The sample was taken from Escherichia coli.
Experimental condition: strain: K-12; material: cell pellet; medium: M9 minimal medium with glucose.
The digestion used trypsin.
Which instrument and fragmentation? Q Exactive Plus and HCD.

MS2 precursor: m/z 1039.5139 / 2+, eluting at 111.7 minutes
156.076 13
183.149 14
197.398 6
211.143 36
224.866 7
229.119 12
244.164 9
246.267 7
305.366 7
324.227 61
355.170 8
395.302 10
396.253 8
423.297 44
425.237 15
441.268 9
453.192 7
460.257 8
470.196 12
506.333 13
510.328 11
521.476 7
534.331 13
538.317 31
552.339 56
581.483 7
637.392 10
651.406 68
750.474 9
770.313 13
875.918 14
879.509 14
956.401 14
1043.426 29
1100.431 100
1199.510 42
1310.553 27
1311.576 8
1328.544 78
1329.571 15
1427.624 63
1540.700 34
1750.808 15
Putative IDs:
1. LDVPLLVEVGSGENWDQAH - 99%
Elemental formula: C92H140N24O31
Calculated monoisotopic mass: 2077.0116 Da
Error: +0.8 ppm
Cleavages seen: 14 of 18
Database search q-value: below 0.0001
From protein: DNA polymerase I (polA, P00582)
Location: 910-928
Order taken from the database: L1-D2, G12-E13, N14-W15, Q17-A18
Peaks accounted for:
156.076 13 y1
183.149 14 int PL-CO
197.398 6 ?
211.143 36 int PL
224.866 7 ?
229.119 12 b2
244.164 9 ?
246.267 7 ?
305.366 7 ?
324.227 61 int PLL
355.170 8 y3
395.302 10 ?
396.253 8 ?
423.297 44 int VPLL
425.237 15 b4
441.268 9 int LVEV
453.192 7 ?
460.257 8 ?
470.196 12 y4
506.333 13 ?
510.328 11 a5
521.476 7 ?
534.331 13 ?
538.317 31 b5
552.339 56 int PLLVE
581.483 7 ?
637.392 10 ?
651.406 68 b6
750.474 9 b7
770.313 13 y6
875.918 14 y16++
879.509 14 b8
956.401 14 y8
1043.426 29 y9
1100.431 100 y10
1199.510 42 y11
1310.553 27 y12-H2O
1311.576 8 ?
1328.544 78 y12
1329.571 15 ?
1427.624 63 y13
1540.700 34 y14
1750.808 15 y16